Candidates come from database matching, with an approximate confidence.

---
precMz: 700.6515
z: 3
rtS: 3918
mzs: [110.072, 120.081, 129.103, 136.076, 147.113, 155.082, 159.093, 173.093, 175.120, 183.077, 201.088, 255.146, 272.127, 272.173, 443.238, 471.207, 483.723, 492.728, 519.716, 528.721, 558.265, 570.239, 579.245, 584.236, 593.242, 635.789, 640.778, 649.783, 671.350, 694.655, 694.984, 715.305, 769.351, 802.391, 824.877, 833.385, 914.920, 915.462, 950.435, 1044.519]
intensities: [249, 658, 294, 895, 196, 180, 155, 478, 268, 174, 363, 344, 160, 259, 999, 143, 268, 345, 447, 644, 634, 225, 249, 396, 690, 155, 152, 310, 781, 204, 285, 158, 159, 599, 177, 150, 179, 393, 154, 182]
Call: EAAYQIINDELMLDGNPR plus a calcium ion in place of two protons (+37.947 Da), site not determined, 0.90
Measured neutral mass: 2098.933 Da
Identified fragments:
  175.120 y(1)
  272.173 y(2)
  443.238 y(4)
  558.265 y(5)
  671.350 y(6)
  802.391 y(7)
  1044.519 y(9)
  769.351 y(13)^2+
  833.385 y(14)^2+
  914.920 y(15)^2+
  950.435 y(16)^2+
  201.088 b(2)
  272.127 b(3)
  255.146 y(2)-NH3
  824.877 y(14)-NH3^2+
  183.077 b(2)-H2O
  173.093 a(2)
  694.655 precursor-H2O^3+
  694.984 precursor-NH3^3+
  136.076 imm. Y

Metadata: Protease: trypsin. MS2 fragmentation method: HCD.